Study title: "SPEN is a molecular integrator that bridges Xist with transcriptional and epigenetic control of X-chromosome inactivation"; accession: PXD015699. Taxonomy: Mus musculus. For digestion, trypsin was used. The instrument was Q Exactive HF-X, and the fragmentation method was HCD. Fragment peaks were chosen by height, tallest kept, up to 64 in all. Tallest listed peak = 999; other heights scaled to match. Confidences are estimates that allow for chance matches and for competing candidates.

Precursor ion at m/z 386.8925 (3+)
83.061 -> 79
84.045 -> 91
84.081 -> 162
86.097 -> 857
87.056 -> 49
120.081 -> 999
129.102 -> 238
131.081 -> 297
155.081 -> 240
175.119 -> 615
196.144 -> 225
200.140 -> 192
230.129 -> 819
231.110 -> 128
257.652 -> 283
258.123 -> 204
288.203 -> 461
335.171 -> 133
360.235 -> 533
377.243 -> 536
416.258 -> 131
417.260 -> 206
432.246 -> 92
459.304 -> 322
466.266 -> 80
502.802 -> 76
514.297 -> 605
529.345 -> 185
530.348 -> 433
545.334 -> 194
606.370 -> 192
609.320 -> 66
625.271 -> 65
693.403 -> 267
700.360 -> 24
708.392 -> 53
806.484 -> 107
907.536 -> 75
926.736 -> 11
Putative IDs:
1) PGPTLSFVGKR 99%
PTMs: none
Elemental formula: C53H87N15O14
Theoretical neutral mass: 1157.6557 Da
Precursor error: -0.0 ppm
Backbone bonds with an ion: 8 of 10
Neutral mass: 1157.656 Da
Cleavage: one end was not made by the enzyme
Residues the ladder does not order: P1-G2, G9-K10
Assigned peaks: Imm-K-NH3 (84.081), Imm-L/I (86.097), Imm-F (120.081), b2 (155.081), y1 (175.119), b4-H2O (335.171), y3 (360.235), y4 (459.304), b5 (466.266), y9 2+ (502.802), y5 (606.370), y6 (693.403), b7 (700.360), y7 (806.484), y8 (907.536)